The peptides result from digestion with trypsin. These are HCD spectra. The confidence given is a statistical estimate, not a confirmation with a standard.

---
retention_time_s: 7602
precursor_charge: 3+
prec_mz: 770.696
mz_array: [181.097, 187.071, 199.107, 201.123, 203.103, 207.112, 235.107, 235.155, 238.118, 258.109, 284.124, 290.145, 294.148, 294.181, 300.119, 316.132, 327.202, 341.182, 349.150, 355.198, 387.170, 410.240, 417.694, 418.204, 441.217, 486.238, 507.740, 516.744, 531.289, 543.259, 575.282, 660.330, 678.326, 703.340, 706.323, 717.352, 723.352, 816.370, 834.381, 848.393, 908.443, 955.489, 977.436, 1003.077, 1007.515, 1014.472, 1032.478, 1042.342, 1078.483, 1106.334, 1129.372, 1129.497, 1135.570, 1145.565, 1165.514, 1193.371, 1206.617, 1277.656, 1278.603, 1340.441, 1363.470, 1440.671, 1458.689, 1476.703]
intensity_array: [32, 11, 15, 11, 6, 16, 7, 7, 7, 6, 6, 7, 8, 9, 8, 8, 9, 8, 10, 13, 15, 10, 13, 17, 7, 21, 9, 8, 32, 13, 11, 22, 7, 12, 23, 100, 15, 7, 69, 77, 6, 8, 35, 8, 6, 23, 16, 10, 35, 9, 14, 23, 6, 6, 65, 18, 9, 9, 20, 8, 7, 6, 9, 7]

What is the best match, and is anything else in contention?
{"MPSAVGYQPTLSTEMGELQDR": "95%"}

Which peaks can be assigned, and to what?
y(6) = 717.35 | y(7) = 848.39 | b(8) = 834.38 | y(10) = 1165.51 | y(9) = 1078.48 | y(8) = 977.44 | internal PT-H2O = 181.10 | y(4) = 531.29 | b(7) = 706.32 | b(10)-H2O = 1014.47 | y(5) = 660.33 | b(5) = 486.24 | y(11) = 1278.60 | y(3) = 418.20 | b(10) = 1032.48 | internal PT = 199.11 | b(4) = 387.17 | b(6) = 543.26 | internal PSAV = 355.20 | internal LS = 201.12 | internal GE = 187.07 | internal PSAVGY = 575.28 | internal GYQ = 349.15 | y(13)-H2O = 1458.69 | b(3) = 316.13 | y(2) = 290.15 | b(8)-H2O = 816.37 | y(13) = 1476.70 | a(7) = 678.33 | b(11) = 1145.57

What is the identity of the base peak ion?
That peak, m/z 717.352, is y(6): the last 6 residues (GELQDR), charge 1+.